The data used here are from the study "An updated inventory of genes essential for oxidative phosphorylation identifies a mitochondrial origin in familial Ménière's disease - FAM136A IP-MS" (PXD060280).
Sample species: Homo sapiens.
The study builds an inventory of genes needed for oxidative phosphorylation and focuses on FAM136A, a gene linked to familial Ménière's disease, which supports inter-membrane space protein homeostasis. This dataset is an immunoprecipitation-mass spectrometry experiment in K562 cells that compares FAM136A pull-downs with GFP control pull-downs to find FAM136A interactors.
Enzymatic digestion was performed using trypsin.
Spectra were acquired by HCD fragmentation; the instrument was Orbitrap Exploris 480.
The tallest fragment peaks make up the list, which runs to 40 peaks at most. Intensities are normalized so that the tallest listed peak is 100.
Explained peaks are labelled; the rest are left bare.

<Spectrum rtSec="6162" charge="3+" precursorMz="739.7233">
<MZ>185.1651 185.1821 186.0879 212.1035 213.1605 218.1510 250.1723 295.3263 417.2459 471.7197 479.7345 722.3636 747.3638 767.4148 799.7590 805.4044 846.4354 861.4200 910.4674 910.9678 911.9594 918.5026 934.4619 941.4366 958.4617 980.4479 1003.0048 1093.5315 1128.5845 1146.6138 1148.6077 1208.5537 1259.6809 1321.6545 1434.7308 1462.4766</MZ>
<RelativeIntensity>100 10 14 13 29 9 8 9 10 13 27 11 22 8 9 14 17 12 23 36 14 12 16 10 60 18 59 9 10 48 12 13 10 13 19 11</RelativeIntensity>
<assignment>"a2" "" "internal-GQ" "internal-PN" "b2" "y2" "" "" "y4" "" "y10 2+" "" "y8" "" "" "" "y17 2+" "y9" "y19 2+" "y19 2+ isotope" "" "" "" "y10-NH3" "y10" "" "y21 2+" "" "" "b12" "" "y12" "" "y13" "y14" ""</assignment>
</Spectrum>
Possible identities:
#1 LVGQGASAVLLDLPNSGGEAQAK plus a sodium ion in place of a proton (+21.982 Da), site not determined - high
Species: Homo sapiens
Neutral mass: 2216.148 Da